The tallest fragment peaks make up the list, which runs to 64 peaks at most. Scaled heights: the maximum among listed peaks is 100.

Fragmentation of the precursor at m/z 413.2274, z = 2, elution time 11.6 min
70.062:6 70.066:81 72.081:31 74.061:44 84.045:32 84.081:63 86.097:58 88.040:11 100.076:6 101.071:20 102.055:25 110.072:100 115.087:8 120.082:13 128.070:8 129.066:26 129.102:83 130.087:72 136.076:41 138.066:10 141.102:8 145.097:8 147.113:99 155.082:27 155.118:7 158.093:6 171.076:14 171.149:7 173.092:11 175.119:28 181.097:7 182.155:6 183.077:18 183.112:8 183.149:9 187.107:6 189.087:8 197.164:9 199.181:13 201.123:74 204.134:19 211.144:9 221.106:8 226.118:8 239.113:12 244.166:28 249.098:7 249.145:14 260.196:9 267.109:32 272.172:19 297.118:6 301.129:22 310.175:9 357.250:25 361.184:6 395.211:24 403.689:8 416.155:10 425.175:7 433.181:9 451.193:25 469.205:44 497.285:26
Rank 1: HETTPLK
Confidence in the match: probable
Chemical formula: C36H60N10O12
Precursor error: +1.2 ppm
Bonds covered: 4 of 6
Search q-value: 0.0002
Organism: Caenorhabditis elegans
Precursor neutral mass: 824.440 Da
Ions assigned: y1 (147.113), y2 (260.196), y3 (357.250), b2 (267.109), b4 (469.205), y1-H2O (129.102), y1-NH3 (130.087), b2-H2O (249.098), b4-H2O (451.193), a2 (239.113), immonium P (70.066), immonium T (74.061), immonium E-H2O (84.045), immonium K-NH3 (84.081), immonium L/I (86.097), immonium E (102.055), immonium H (110.072)

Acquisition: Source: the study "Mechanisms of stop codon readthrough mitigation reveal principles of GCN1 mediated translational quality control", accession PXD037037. Species listed for the study: Caenorhabditis elegans and Homo sapiens. Digestion: trypsin. These are HCD spectra acquired on Q Exactive HF.